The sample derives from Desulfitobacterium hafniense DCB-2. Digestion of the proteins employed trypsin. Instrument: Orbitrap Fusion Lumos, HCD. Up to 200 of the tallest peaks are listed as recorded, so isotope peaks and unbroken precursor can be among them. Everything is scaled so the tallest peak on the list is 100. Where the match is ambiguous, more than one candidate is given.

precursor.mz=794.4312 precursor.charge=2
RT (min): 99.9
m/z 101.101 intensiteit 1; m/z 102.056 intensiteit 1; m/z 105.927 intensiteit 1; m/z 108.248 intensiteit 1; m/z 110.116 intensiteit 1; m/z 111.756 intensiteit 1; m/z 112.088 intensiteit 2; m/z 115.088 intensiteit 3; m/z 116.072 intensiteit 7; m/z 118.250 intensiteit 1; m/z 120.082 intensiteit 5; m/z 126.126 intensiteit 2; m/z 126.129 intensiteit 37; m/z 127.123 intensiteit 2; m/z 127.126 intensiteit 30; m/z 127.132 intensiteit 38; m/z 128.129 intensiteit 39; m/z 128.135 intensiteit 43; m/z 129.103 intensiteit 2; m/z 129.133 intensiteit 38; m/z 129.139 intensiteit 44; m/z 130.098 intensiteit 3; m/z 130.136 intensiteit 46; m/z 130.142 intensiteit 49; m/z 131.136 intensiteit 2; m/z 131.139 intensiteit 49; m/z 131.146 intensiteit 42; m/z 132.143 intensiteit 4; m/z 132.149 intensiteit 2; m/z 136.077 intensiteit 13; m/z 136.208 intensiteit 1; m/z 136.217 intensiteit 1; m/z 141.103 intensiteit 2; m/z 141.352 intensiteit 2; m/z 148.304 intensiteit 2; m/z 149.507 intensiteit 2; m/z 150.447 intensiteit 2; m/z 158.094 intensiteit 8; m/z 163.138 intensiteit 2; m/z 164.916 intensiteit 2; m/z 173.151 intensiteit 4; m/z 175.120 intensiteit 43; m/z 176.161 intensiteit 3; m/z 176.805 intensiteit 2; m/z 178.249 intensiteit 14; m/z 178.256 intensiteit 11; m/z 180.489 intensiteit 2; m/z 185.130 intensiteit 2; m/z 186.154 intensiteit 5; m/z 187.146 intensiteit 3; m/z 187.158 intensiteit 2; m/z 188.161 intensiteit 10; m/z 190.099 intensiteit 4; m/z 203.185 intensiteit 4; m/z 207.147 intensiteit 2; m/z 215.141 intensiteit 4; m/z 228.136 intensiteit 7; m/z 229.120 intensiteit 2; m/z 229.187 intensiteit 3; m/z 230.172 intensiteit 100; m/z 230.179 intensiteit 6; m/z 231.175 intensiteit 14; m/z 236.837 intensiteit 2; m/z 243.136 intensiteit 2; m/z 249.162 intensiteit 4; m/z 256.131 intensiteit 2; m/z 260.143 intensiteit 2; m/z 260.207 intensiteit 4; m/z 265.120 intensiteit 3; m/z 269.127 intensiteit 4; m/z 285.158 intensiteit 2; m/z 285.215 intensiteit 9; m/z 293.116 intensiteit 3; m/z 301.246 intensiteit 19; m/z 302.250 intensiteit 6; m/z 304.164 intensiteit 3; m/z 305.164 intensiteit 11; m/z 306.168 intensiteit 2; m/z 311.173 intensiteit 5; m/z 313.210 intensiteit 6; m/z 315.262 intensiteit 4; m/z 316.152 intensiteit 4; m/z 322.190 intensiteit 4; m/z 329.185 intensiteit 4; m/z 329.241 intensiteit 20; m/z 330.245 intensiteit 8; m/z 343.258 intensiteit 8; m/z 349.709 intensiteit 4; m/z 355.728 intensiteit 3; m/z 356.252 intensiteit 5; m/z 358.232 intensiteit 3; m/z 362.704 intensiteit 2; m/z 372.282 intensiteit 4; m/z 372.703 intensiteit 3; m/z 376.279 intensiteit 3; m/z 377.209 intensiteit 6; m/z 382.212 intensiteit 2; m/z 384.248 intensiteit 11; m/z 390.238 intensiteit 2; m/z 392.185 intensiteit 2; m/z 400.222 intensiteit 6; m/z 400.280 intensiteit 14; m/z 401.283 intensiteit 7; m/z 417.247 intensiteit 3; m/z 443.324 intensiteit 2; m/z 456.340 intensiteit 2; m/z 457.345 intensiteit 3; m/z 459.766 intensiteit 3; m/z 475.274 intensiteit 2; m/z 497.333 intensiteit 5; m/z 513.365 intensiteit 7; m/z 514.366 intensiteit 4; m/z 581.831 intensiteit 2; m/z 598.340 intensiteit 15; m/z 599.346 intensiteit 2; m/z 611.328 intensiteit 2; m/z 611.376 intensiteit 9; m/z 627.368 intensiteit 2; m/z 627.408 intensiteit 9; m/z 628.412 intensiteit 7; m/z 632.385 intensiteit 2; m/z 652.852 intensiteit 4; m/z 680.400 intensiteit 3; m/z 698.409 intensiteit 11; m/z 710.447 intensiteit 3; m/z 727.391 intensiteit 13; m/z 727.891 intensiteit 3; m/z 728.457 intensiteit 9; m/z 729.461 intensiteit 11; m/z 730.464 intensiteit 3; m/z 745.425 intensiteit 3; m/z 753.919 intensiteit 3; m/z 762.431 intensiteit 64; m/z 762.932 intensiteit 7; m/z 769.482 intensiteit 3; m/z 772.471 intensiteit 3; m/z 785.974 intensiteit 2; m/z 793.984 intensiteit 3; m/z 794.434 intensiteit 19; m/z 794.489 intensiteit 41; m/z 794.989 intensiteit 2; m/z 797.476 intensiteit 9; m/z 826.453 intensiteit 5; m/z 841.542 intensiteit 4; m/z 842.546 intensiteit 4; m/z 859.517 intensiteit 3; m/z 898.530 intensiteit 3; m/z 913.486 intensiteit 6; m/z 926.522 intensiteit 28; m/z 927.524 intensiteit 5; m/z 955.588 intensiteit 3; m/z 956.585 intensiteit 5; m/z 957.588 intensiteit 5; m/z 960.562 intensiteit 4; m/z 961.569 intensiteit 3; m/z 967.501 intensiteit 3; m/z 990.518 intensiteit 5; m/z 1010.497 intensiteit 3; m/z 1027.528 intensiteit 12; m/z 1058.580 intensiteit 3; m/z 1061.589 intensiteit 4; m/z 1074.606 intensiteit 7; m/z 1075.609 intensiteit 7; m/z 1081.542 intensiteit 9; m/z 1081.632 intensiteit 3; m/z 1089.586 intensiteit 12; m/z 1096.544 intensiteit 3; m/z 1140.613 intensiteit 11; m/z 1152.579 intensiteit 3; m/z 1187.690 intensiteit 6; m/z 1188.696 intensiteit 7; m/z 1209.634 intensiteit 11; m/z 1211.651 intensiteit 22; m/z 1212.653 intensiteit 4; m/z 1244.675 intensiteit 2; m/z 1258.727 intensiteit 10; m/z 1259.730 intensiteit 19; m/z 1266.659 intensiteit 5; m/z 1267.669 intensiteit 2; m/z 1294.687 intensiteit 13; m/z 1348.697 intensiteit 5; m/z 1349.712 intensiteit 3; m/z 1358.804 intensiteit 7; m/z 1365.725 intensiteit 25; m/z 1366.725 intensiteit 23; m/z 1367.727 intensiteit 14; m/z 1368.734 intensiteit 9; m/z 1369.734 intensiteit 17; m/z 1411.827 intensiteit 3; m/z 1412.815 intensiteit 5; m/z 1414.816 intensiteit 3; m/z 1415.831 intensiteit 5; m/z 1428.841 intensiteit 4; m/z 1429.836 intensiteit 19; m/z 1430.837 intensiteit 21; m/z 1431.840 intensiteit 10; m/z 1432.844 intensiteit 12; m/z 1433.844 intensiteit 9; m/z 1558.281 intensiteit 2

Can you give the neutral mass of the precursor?
1586.848 Da [(m/z − 1.00728) × 2].

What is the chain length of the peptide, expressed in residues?
Peptide length = 11 residues.

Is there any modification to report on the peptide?
Yes. What should be reported: a TMT 6/10/11-plex tag on the N-terminus and oxidation on M1.

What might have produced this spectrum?
[TMT6plex]-M[Oxidation]ALNSVEYIFR
Conf.: near certain, 99%

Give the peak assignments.
102.056: imm. E
112.088: imm. R-NH3
120.082: imm. F
126.126: tag reporter
126.129: tag reporter
127.123: tag reporter
127.126: tag reporter
127.132: tag reporter
128.129: tag reporter
128.135: tag reporter
129.133: tag reporter
129.139: tag reporter
130.136: tag reporter
130.142: tag reporter
131.136: tag reporter
131.139: tag reporter
131.146: tag reporter
132.143: tag reporter 13C
132.149: tag reporter 13C
136.077: imm. Y
158.094: y(1)-NH3
175.120: y(1)
230.172: cleaved tag
231.175: cleaved tag 13C
305.164: y(2)-NH3
306.168: y(2)-NH3 13C
322.190: y(2)
377.209: b(1)
384.248: b(2)-CH4SO
497.333: b(3)-CH4SO
598.340: y(4)
599.346: y(4) 13C
611.376: b(4)-CH4SO
698.409: b(5)-CH4SO
762.431: parent-CH4SO++
762.932: parent-CH4SO++ 13C
794.434: parent++
797.476: b(6)-CH4SO
826.453: y(6)
913.486: y(7)
926.522: b(7)-CH4SO
927.524: b(7)-CH4SO 13C
990.518: b(7)
1010.497: y(8)-NH3
1027.528: y(8)
1089.586: b(8)-CH4SO
1140.613: y(9)
1211.651: y(10)
1212.653: y(10) 13C
1266.659: b(9)
1267.669: b(9) 13C
Likely also present: [TMT6plex]-VALNTINLTLER (2+), giving y(2) 304.164, b(2) 400.280, y(3) 417.247, b(3) 513.365, b(4) 627.408, b(5) 728.457, y(6) 745.425, b(6) 841.542, b(7) 955.588